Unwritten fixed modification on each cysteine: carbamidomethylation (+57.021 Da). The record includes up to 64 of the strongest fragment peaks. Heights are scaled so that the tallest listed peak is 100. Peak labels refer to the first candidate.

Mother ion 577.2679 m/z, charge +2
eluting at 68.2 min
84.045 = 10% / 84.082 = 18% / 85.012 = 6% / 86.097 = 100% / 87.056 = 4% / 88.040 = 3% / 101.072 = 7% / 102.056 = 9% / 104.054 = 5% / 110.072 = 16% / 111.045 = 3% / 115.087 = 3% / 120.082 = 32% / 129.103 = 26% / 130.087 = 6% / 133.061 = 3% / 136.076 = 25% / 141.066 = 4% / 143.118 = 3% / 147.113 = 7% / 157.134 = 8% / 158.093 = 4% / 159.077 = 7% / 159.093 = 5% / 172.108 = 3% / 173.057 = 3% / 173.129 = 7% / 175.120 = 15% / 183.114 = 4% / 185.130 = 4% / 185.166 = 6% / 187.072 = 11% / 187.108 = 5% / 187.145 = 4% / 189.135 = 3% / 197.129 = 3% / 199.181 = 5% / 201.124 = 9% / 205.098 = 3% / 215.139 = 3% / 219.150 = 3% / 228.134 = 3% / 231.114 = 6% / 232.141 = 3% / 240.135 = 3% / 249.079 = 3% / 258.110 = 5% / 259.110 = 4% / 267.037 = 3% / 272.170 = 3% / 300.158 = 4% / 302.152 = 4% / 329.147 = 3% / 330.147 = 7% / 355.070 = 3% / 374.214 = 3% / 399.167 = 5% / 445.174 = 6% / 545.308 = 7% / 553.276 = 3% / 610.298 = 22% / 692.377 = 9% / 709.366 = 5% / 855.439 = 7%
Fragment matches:
| m/z | ion |
|---|---|
| 175.120 | y1 |
| 553.276 | y4 |
| 610.298 | y5 |
| 709.366 | y6 |
| 259.110 | b2 |
| 330.147 | b3 |
| 445.174 | b4 |
| 158.093 | y1-NH3 |
| 84.045 | a1 |
| 231.114 | a2 |
| 302.152 | a3 |
| 88.040 | Imm-D |
| 101.072 | Imm-Q |
| 120.082 | Imm-F |
| 136.076 | Imm-Y |
First choice: [Gln->pyro-Glu]-QFADVGSQYR
Confidence: 99%
PTMs: cyclisation to pyroglutamate on the N-terminus; Calculated monoisotopic mass: 1152.5200 Da; Error: +1.1 ppm; Explained intensity: 29%; Cleavages seen: 6 of 9; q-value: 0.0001; Observed mass: 1152.521 Da; Residues the ladder does not order: Q1-F2, S7-Y9

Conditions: The study's record names Candidatus Kuenenia stuttgartensis and Candidatus Brocadia sapporoensis. Sample details: material: enrichment culture biomass. Enzyme: trypsin. Fragment spectra were generated by HCD and measured on Q Exactive.